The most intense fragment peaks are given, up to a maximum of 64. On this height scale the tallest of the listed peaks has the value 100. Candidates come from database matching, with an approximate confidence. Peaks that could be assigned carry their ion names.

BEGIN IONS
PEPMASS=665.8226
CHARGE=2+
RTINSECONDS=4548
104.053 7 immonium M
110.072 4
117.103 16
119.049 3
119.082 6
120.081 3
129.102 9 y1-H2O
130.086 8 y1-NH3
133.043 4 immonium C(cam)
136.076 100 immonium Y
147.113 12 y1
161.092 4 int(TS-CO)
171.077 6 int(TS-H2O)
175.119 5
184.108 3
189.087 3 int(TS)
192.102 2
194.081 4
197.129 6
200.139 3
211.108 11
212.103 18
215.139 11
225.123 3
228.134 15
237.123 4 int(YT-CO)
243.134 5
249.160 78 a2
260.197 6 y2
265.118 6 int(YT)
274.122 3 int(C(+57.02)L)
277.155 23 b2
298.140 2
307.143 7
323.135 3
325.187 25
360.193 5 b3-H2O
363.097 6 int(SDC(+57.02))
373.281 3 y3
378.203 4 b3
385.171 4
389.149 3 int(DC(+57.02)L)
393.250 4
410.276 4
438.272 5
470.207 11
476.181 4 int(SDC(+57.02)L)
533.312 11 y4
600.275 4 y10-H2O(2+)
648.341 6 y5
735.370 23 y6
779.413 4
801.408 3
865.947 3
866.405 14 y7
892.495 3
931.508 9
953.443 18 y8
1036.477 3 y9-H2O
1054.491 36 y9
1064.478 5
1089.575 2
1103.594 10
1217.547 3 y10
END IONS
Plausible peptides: {"LYTSMSDC(+57.02)LIK": "high, 99%"}
Modified residues: carbamidomethylation on C8 | Formula: C57H95N13O19S2 | Calculated monoisotopic mass: 1329.6309 Da | Precursor mass error: -0.2 ppm | Bonds covered: 10 of 10 | Organism: Dicentrarchus labrax | Neutral mass: 1329.631 Da | Order taken from the database: none

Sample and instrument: The sample was prepared from Dicentrarchus labrax. Conditions of this sample: material: liver; time: 85 days of feeding. The protein sample was treated with trypsin for digestion. Mass spectrometer used: Q Exactive.